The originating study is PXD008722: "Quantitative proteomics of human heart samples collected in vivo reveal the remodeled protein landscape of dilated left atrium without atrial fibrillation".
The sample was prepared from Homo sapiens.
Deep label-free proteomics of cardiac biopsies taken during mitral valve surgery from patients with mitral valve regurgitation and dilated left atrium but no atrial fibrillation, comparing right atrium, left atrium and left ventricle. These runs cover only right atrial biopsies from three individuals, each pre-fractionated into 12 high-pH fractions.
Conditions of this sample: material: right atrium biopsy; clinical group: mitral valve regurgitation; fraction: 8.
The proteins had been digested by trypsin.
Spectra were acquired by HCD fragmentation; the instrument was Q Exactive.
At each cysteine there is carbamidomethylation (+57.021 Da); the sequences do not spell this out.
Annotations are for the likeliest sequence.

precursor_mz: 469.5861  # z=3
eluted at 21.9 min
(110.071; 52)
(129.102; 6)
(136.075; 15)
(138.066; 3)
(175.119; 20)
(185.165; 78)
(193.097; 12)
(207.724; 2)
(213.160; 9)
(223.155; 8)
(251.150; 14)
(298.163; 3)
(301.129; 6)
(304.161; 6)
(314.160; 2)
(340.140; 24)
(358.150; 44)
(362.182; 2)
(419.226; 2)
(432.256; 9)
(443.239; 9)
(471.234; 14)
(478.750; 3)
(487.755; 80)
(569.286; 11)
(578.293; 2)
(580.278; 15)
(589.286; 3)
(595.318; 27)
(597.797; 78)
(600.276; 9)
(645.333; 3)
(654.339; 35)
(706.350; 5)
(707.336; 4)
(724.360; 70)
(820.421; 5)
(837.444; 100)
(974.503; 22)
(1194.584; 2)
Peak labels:
ion	m/z
y1 +R	175.119
y2 +E	304.161
y3 +K	432.256
y4 +Y	595.318
y4 2+	298.163
y5 +E	724.360
y6 +L	837.444
y6 2+	419.226
y7 +H	974.503
y7 2+	487.755
y8 2+ +Y	569.286
y9 +G	1194.584
y9 2+	597.797
y10 2+ +I	654.339
b2 +VI	213.160
y4-NH3	578.293
y5-H2O	706.350
y5-NH3	707.336
y6-NH3	820.421
y7-H2O 2+	478.750
y9-NH3 2+	589.286
y10-H2O 2+	645.333
a2	185.165
internal HL-CO	223.155
internal HL	251.150
internal YH	301.129
internal GYH	358.150
internal IGYH	471.234
immonium H	110.071
immonium Y	136.075
Top candidate: VIGYHLEYKER
Est. probability: 0.99
Modifications: none; Formula: C65H99N17O18; Theoretical neutral mass: 1405.7354 Da; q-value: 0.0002